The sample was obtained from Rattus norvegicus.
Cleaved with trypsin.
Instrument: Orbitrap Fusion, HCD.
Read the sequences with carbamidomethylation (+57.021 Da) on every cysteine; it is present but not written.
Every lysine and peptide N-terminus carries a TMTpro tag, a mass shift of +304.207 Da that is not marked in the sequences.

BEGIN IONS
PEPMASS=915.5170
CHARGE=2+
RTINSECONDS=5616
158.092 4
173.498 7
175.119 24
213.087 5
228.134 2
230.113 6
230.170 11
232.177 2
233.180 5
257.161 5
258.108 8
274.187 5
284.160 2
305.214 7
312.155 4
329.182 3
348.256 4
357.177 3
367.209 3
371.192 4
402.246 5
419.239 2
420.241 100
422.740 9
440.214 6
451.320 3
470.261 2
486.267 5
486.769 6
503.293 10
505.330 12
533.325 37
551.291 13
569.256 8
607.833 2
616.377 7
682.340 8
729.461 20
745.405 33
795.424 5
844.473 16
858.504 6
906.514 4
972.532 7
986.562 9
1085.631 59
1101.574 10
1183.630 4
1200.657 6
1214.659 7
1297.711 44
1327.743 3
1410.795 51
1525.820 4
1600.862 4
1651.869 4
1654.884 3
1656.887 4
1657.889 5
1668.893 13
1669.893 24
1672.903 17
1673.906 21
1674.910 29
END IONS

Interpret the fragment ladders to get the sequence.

For precursor m/z 915.5170 and charge 2+: neutral mass 1829.019 Da.

Start at 19.018 (water plus a proton) and follow the y series from the C-terminus:
y1 175.119: +156.101 = R
y2 274.187: +99.068 = V
y3 402.246: +128.059 = Q
y4 503.293: +101.047 = T
y5 616.377: +113.084 = L/I
y6 729.461: +113.084 = L/I
y7 858.504: +129.043 = E
y8 986.562: +128.058 = Q
y9 1085.631: +99.069 = V
y10 1200.657: +115.026 = D
y11 1297.711: +97.054 = P
y12 1410.795: +113.084 = L/I
From the last y ion to the whole peptide (MH+): 419.23 = D with the terminal +304.21

b series (read from the N-terminus; start 1.007, a proton):
b1 420.241: +419.234 = D with the terminal +304.21
b2 533.325: +113.084 = L/I
b4 745.405: +212.080 = a mass that would fit D + P
b5 844.473: +99.068 = V
b6 972.532: +128.059 = Q
b7 1101.574: +129.042 = E
b8 1214.659: +113.085 = L/I
b9 1327.743: +113.084 = L/I

Record: peptide DLPDVQELITQVR, matched; mass 1829.022 Da, calculated. The ladders do not distinguish L from I.

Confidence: confident, 99%
Peaks accounted for:
  158.092 y1-NH3
  175.119 y1
  213.087 int PD
  228.134 int VQ
  230.113 int TQ
  257.161 y2-NH3
  258.108 int QE
  274.187 y2
  305.214 intact tag
  312.155 int PDV
  329.182 int TQV
  357.177 int VQE
  371.192 int QEL
  402.246 y3
  420.241 b1
  440.214 int PDVQ
  470.261 int VQEL
  486.267 y4-NH3
  503.293 y4
  505.330 a2
  533.325 b2
  569.256 int PDVQE
  616.377 y5
  682.340 int PDVQEL
  729.461 y6
  745.405 b4
  844.473 b5
  858.504 y7
  906.514 prec-H2O^2+
  972.532 b6
  986.562 y8
  1085.631 y9
  1101.574 b7
  1183.630 y10-NH3
  1200.657 y10
  1214.659 b8
  1297.711 y11
  1327.743 b9
  1410.795 y12